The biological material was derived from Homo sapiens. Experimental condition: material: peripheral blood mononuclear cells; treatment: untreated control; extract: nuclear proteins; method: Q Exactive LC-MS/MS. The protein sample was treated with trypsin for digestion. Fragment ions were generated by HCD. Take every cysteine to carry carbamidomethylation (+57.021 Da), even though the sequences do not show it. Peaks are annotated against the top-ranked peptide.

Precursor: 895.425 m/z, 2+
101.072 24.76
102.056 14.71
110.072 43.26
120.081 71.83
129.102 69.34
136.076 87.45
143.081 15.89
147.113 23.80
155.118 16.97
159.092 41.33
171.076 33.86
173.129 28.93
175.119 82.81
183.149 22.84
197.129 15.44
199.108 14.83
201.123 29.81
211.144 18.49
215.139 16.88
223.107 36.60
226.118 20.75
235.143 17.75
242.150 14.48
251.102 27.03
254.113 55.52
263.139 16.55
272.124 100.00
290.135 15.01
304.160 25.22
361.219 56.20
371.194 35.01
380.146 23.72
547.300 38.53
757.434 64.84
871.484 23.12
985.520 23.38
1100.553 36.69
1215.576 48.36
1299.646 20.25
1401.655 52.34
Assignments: y1 = 175.12; y3 = 361.22; y4 = 547.30; y6 = 757.43; y7 = 871.48; y8 = 985.52; y9 = 1100.55; y10 = 1215.58; y11 = 1401.66; b3 = 290.14; b2-H2O = 171.08; b3-H2O = 272.12; b4-H2O = 371.19; int. TV-CO = 173.13; int. PI-CO = 183.15; int. TV = 201.12; int. PI = 211.14; imm. W = 159.09
Ranked matches: {"TSTVWDN(+0.98)NNPIWSVR": 0.95}
Calculated mass: 1788.8431 Da; Protein match: Perforin-1 (PRF1, P14222)